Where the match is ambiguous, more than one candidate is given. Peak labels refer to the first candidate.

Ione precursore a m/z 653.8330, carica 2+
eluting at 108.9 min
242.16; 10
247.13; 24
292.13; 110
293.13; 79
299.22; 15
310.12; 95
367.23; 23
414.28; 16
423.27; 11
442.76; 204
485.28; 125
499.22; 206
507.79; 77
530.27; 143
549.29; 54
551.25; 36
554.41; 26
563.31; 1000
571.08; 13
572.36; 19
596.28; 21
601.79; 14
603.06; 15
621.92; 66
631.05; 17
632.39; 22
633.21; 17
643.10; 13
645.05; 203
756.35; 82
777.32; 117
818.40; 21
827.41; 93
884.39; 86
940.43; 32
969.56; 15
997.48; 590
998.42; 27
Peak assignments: 310.12 is y2 | 423.27 is y3 | 551.25 is y5 | 777.32 is y7 | 940.43 is y8 | 367.23 is b1 | 530.27 is b2 | 756.35 is b4 | 827.41 is b5 | 884.39 is b6 | 442.76 is b6++ | 997.48 is b7 | 499.22 is b7++ | 563.31 is b8++ | 292.13 is y2-H2O | 645.05 is precursor-H2O++ | 998.42 is b7 isotope
Proposed sequence: [TMT6plex]-HYPEAGIQY
Assignment confidence: 99%
Formula: C58[13C]4H88N13[15N]O17
Calculated mass: 1305.6556 Da
Intensity explained: 82%
Bond coverage: 7 of 8
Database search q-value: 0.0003

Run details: Sample source (organism): Rattus norvegicus. Conditions of this sample: strain: Han Wistar (RjHan:WI); time: 12 weeks on diet; diet: CDAA and CSAA animals mixed in one TMT plex. The enzyme used for digestion was trypsin. The spectra come from Orbitrap Fusion Lumos, and fragmentation was by CID. MS2 resolution: low (0.5 m/z tolerance).